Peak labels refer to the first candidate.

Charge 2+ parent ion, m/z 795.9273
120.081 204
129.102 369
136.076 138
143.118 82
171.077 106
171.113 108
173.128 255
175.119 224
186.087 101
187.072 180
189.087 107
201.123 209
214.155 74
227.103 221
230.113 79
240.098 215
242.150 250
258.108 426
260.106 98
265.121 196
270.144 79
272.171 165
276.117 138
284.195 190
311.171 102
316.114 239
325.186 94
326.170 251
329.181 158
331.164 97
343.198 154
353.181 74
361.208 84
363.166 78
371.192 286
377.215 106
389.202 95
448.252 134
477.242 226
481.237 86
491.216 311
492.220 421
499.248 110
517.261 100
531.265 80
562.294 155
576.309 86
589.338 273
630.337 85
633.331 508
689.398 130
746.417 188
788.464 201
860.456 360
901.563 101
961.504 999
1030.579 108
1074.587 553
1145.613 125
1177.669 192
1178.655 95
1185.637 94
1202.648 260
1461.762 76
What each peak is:
y1	175.12
y3	377.22
y4	448.25
y5	562.29
y6	633.33
y7	746.42
y8	860.46
y9	961.50
y10	1074.59
y11	1202.65
b2	189.09
b3	276.12
b4	389.20
b5	517.26
b6	630.34
b2-H2O	171.08
b3-H2O	258.11
b4-H2O	371.19
b5-H2O	499.25
a4	361.21
int(SL-CO)	173.13
int(AN)	186.09
int(SL)	201.12
int(LQ-CO)	214.16
int(LQ)	242.15
int(SLQ-H2O)	311.17
int(QIT-H2O)	325.19
int(SLQ)	329.18
int(QIT)	343.20
Candidate: TSSLQITNIANATTR
Probability: 99%
Theoretical neutral mass: 1589.8373 Da
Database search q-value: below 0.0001
Protein match: Hydroxyacyl-coenzyme A dehydrogenase, mitochondrial (Hadh, Q61425)
Taxon: Mus musculus
Observed mass: 1589.840 Da
Residues whose order the peaks leave open: T1-S2

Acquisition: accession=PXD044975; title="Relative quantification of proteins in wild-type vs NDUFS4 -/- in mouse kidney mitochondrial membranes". Organism of origin: Mus musculus. Sample conditions: material: kidney mitochondrial membranes; genotype: wild type; health: healthy; time: age 4-5 weeks. Proteins were digested with trypsin. The spectra come from Q Exactive HF, and fragmentation was by HCD.